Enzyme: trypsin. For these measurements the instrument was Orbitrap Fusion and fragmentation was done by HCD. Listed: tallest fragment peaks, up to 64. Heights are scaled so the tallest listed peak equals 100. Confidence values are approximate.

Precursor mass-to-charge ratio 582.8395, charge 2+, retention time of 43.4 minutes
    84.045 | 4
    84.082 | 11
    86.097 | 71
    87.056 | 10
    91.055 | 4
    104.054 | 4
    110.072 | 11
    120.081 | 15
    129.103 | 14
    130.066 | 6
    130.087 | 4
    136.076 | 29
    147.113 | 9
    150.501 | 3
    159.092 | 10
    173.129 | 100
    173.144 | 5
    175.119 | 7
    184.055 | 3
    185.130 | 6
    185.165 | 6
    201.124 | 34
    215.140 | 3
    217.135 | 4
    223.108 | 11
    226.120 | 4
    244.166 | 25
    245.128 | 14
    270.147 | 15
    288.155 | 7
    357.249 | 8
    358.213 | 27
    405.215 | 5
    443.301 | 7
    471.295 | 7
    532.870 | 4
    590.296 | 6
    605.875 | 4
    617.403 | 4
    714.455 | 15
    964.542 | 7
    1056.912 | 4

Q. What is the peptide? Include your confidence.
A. SLSYPFLLPK (0.99)

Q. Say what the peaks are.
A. imm K-NH3 84.082; imm L/I 86.097; imm F 120.081; y1-H2O 129.103; y1-NH3 130.087; imm Y 136.076; y1 147.113; a2 173.129; b2 201.124; int. PF-CO 217.135; y2 244.166; int. PF 245.128; b3-H2O 270.147; b3 288.155; y3 357.249; int. PFL 358.213; int. PFLL 471.295; y5 617.403; y6 714.455; y8 964.542